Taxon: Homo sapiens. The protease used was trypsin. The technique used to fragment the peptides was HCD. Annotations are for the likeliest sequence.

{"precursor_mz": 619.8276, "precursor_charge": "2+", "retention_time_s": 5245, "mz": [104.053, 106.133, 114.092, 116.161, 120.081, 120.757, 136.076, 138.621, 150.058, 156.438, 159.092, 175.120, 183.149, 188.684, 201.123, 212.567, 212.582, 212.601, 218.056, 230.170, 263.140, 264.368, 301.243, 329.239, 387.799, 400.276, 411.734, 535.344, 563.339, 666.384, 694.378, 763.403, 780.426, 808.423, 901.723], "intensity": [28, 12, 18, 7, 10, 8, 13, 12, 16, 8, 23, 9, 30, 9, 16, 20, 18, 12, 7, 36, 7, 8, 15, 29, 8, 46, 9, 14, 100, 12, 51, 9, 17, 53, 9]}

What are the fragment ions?
150.058 → y(1)
329.239 → b(1)
400.276 → b(2)
563.339 → b(3)
694.378 → b(4)
808.423 → b(5)
301.243 → a(1)
535.344 → a(3)
666.384 → a(4)
780.426 → a(5)
104.053 → immonium M
136.076 → immonium Y
230.170 → tag ion

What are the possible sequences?
(+229.16)-VAYMNPIAM
Confidence: 99%

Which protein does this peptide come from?
Protein FAM133A (FAM133A, Q8N9E0), residues 8 to 16 (other genes whose proteins hold it: 1).

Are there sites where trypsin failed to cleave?
Zero missed sites.

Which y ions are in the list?
y1.